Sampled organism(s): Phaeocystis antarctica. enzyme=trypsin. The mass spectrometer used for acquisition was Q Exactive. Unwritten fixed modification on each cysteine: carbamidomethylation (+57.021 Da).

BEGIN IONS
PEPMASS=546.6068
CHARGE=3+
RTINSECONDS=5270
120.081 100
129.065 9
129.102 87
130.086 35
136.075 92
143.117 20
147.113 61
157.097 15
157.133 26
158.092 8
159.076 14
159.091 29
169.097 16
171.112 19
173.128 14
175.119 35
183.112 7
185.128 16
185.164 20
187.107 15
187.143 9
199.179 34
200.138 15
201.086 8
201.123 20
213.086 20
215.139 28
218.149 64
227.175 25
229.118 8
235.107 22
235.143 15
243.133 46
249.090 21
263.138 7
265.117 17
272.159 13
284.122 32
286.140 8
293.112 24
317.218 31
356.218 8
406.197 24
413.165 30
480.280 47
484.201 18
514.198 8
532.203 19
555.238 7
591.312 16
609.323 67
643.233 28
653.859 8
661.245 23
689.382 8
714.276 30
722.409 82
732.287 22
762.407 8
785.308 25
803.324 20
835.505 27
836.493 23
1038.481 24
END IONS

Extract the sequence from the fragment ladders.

Neutral precursor mass: 1636.799 Da, from m/z 546.6068 at charge 3+.

y series | from C-terminus | start H2O + H+ (19.018):
y1 147.113: +128.095 = K
y2 218.149: +71.036 = A
y3 317.218: +99.069 = V
y4 480.280: +163.062 = Y
y5 609.323: +129.043 = E
y6 722.409: +113.086 = L/I
End of the y ladder to MH+: 915.40 = a gap, not read here

b ions, from the N-terminus, starting at a proton (1.007):
b2 249.090: +248.083 = a gap that may be M(+15.99) + T (this step gives no order)
b? 532.203: +283.113 = a gap that may be P + W (this step gives no order)
b? 661.245: +129.042 = E
b? 732.287: +71.042 = A
b? 803.324: +71.037 = A

Between the cleavages of b 803.324 and y 722.409, by the precursor mass: 113.08 = L/I

That gives [gap 248.083][gap 283.113]EAALLEYVAK; these steps do not settle the rest. L = Leu or Ile.

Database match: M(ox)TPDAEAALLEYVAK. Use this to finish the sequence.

248.083 Da is M(ox)T, whose residues add up to 248.083.
283.113 Da is PDA, whose residues add up to 283.117.
Its calculated mass is 1636.802 Da, and the precursor gives 1636.799.

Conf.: 99%
Annotation: 147.113 y1, 218.149 y2, 317.218 y3, 480.280 y4, 609.323 y5, 722.409 y6, 249.090 b2, 532.203 b5, 661.245 b6, 732.287 b7, 803.324 b8, 129.102 y1-H2O, 130.086 y1-NH3, 200.138 y2-H2O, 201.123 y2-NH3, 591.312 y5-H2O, 514.198 b5-H2O, 643.233 b6-H2O, 714.276 b7-H2O, 785.308 b8-H2O, 143.117 internal VA-CO, 157.133 internal AL-CO, 171.112 internal VA, 185.128 internal AL, 199.179 internal LL-CO, 201.086 internal AE, 213.086 internal PD, 215.139 internal LE-CO, 227.175 internal LL, 235.143 internal YV-CO, 243.133 internal LE, 263.138 internal YV, 265.117 internal EY-CO, 284.122 internal PDA, 293.112 internal EY, 356.218 internal LLE, 406.197 internal LEY, 413.165 internal PDAE, 484.201 internal PDAEA, 555.238 internal PDAEAA, 136.075 Y immonium